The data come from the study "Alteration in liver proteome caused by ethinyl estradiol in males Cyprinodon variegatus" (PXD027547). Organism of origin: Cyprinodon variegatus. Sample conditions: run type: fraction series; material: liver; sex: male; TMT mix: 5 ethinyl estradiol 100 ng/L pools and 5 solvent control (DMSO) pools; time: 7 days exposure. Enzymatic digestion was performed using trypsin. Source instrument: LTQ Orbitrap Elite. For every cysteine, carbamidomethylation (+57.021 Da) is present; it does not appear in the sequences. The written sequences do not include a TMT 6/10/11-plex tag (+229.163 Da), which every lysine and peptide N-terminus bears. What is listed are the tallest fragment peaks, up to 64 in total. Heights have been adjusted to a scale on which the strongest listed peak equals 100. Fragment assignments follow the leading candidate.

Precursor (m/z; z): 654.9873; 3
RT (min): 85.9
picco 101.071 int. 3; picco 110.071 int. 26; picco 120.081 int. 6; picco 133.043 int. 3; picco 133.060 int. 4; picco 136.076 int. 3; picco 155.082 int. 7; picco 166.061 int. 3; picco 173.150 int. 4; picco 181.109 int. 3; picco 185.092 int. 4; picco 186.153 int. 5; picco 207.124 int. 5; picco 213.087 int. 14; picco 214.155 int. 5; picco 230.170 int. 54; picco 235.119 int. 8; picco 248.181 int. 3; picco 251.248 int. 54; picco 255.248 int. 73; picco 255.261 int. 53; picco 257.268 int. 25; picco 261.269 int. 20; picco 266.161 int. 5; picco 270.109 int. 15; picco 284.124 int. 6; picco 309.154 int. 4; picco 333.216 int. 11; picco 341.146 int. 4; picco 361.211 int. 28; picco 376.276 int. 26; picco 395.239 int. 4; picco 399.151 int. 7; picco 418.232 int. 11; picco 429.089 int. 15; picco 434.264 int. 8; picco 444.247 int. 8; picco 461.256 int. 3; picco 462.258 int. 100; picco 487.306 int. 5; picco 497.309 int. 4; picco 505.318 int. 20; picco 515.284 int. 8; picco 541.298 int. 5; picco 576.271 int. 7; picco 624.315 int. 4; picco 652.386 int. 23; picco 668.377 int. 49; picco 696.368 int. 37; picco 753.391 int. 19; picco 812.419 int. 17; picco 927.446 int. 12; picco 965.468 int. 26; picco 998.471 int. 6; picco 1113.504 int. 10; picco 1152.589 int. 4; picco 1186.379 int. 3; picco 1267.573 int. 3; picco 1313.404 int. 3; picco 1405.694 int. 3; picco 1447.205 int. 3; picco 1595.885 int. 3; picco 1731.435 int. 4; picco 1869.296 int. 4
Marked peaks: [(376.276, "y1 +K"), (505.318, "y2 +E"), (652.386, "y3 +F"), (812.419, "y4 +C"), (927.446, "y5 +D"), (998.471, "y6 +A"), (1113.504, "y7 +D"), (1267.573, "y9 +GP"), (361.211, "b1 +M"), (462.258, "b2 +T"), (696.368, "b4 +PH"), (753.391, "b5 +G"), (965.468, "b7 +PD"), (576.271, "b9++ +AD"), (487.306, "y2-H2O"), (444.247, "b2-H2O"), (541.298, "b3-H2O"), (333.216, "a1"), (434.264, "a2"), (668.377, "a4"), (155.082, "GP internal"), (185.092, "PD-CO internal"), (207.124, "PH-CO internal"), (213.087, "PD internal"), (235.119, "PH internal"), (270.109, "GPD internal"), (284.124, "PDA internal"), (341.146, "GPDA internal"), (399.151, "PDAD internal"), (110.071, "Imm-H"), (120.081, "Imm-F"), (133.043, "Imm-C(cam)"), (230.170, "tag ion")]
Peptide call: MTPHGPDADCFEK
Confidence in the match: almost certain, 99%
Mods: only the fixed ones | Elemental formula: C79[13C]8H133N19[15N]2O26S2 | Error: +1.0 ppm | Bond coverage: 11 of 12 | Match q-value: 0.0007 | Neutral mass: 1961.940 Da | Peptide ends: one end was not made by the enzyme | Stretches of unproven order: P3-H4